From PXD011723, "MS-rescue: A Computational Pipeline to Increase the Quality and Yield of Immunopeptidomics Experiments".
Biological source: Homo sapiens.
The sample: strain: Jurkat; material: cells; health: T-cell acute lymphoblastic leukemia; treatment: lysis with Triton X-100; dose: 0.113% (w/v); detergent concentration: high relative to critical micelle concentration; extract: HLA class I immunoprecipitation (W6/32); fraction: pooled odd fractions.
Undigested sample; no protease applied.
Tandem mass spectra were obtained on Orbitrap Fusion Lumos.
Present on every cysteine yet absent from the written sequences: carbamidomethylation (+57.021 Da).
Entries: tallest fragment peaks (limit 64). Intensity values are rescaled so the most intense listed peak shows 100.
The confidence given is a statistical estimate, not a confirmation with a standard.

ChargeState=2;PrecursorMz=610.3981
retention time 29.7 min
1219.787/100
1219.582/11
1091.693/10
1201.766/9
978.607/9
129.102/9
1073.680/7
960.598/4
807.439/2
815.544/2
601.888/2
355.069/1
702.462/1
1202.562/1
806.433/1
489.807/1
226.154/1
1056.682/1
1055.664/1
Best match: KLYLSRAKLK (confident)
Formula: C57H102N16O13
Error: +0.3 ppm
Matched intensity: 84%
Bonds covered: 6 of 9
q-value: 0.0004
Precursor neutral mass: 1218.782 Da
Residues whose order the peaks leave open: S5-K8
What each peak is: p = 1219.787; y_9 = 1091.693; y_8 = 978.607; y_1-H2O = 129.102; b_9 = 1073.680; b_8 = 960.598; y_7 = 815.544; p-NH3^2+ = 601.888; y_6 = 702.462; y_8^2+ = 489.807; b_9-H2O = 1055.664